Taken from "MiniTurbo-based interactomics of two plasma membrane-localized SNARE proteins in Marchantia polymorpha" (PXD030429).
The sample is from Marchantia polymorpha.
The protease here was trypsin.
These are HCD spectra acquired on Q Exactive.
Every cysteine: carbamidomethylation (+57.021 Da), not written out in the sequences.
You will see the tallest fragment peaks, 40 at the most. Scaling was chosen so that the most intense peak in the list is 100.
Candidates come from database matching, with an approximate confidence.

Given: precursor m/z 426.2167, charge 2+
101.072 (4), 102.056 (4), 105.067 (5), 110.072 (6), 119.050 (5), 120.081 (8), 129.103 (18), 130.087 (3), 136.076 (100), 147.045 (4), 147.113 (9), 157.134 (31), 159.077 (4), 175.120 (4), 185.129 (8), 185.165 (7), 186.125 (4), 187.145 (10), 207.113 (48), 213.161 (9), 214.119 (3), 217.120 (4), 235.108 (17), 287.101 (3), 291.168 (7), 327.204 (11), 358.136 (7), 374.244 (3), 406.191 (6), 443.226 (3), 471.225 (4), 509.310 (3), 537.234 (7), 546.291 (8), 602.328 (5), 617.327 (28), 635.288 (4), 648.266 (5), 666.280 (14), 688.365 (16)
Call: YAAGDNIK
Match confidence: 0.98
PTMs: none; Formula: C37H58N10O13; Calculated mass: 850.4185 Da; Precursor error: +0.4 ppm; Explained intensity: 58%; Cleavages seen: 5 of 7; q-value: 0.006; Precursor neutral mass: 850.419 Da; Order not fixed by the main ion series: G4-D5, N6-I7
Peak assignments:
101.072 4 unassigned
102.056 4 unassigned
105.067 5 unassigned
110.072 6 unassigned
119.050 5 unassigned
120.081 8 unassigned
129.103 18 y(1)-H2O
130.087 3 y(1)-NH3
136.076 100 immonium Y
147.045 4 unassigned
147.113 9 y(1)
157.134 31 unassigned
159.077 4 unassigned
175.120 4 unassigned
185.129 8 unassigned
185.165 7 unassigned
186.125 4 unassigned
187.145 10 unassigned
207.113 48 a(2)
213.161 9 unassigned
214.119 3 unassigned
217.120 4 unassigned
235.108 17 b(2)
287.101 3 internal-GDN
291.168 7 unassigned
327.204 11 unassigned
358.136 7 internal-AGDN
374.244 3 y(3)
406.191 6 unassigned
443.226 3 unassigned
471.225 4 unassigned
509.310 3 unassigned
537.234 7 unassigned
546.291 8 y(5)
602.328 5 unassigned
617.327 28 y(6)
635.288 4 unassigned
648.266 5 unassigned
666.280 14 unassigned
688.365 16 y(7)